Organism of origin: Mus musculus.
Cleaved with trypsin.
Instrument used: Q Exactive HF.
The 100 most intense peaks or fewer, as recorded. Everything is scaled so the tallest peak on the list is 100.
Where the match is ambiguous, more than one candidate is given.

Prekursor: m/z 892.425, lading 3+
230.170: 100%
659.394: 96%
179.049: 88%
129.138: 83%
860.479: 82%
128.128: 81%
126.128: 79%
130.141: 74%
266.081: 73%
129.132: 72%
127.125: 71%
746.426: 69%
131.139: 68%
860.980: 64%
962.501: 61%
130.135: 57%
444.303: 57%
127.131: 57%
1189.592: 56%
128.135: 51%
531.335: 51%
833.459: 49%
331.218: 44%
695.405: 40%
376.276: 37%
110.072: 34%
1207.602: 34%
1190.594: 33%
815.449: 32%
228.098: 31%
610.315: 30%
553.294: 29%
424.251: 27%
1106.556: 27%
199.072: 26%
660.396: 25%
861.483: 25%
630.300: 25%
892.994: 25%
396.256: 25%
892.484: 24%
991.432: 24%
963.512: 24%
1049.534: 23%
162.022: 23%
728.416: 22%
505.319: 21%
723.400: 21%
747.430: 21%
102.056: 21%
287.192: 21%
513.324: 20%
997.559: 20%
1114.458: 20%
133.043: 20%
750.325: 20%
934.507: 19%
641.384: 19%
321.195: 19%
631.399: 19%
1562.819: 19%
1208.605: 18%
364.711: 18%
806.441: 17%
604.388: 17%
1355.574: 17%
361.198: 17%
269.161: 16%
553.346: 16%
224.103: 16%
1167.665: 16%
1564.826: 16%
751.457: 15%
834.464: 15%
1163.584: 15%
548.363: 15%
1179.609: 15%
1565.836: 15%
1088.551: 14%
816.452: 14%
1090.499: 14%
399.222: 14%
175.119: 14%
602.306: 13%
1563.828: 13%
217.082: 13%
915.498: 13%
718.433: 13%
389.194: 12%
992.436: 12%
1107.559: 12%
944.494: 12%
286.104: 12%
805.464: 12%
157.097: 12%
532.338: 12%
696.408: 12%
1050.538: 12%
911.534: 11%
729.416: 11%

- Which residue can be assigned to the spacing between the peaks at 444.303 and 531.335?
  Spacing 87.032 -> serine (S), residue mass 87.032.

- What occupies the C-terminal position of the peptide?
  Cysteine (C).

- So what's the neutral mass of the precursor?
  2674.253 Da, found by subtracting 1.00728 from the m/z and multiplying the difference by 3.

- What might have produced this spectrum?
  [TMT6plex]-TLSQSSESGTLPSGPPGHTMEVSC[Carbamidomethyl]
P(correct): 0.99

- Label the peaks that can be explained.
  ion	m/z
intact tag	230.170
b4	659.394
y1	179.049
reporter ion	129.138
reporter ion	128.128
reporter ion	126.128
reporter ion	130.141
y2	266.081
reporter ion	129.132
reporter ion	127.125
b5	746.426
reporter ion	131.139
b7	962.501
reporter ion	130.135
b2	444.303
reporter ion	127.131
b10-H2O	1189.592
reporter ion	128.135
b3	531.335
b6	833.459
b1	331.218
immonium H	110.072
b10	1207.602
b10-H2O iso1	1190.594
b6-H2O	815.449
b9	1106.556
internal-SE-H2O	199.072
b4 iso1	660.396
b7 iso1	963.512
b8	1049.534
b5-H2O	728.416
b5 iso1	747.430
immonium E	102.056
b3-H2O	513.324
y10	1114.458
immonium C(cam)	133.043
a7	934.507
b4-H2O	641.384
a4	631.399
b10 iso1	1208.605
y13	1355.574
b6 iso1	834.464
a10	1179.609
b9-H2O	1088.551
b6-H2O iso1	816.452
internal-TLPS	399.222
internal-SE	217.082
a5	718.433
internal-PPGH	389.194
b9 iso1	1107.559
b7-H2O	944.494
a6	805.464
b3 iso1	532.338
b8 iso1	1050.538
b5-H2O iso1	729.416
Probably co-isolated: [TMT6plex]-GHEGIM[Oxidation]YFVEK[TMT6plex], charge 2, m/z 892.48; its peaks: y1 376.276, b2 424.251, y2 505.319, b3 553.294, y3 604.388, b4 610.315, b5 723.400, y4 751.457